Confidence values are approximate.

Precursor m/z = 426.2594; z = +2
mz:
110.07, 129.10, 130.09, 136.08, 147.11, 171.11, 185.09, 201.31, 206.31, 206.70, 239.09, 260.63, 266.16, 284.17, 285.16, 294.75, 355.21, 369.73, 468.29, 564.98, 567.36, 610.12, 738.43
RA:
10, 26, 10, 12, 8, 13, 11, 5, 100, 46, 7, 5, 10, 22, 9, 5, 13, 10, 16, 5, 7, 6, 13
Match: LGNVIAHK (prob. 0.99)
PTMs: none | Formula: C38H66N12O10 | Monoisotopic mass: 850.5025 Da | Precursor mass error: +2.1 ppm | Cleavages seen: 7 of 7 | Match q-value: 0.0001 | Taxon: Pyrococcus furiosus | Measured neutral mass: 850.504 Da | Order taken from the database: none
Assigned peaks:
147.11 → y1
284.17 → y2
355.21 → y3
468.29 → y4
567.36 → y5
738.43 → y7
171.11 → b2
285.16 → b3
129.10 → y1-H2O
130.09 → y1-NH3
266.16 → y2-H2O
110.07 → immonium H

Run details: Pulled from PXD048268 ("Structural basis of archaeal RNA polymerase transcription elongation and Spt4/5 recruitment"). Sample source (organism): Pyrococcus furiosus. Digestion: trypsin. The instrument in this experiment was Q Exactive HF.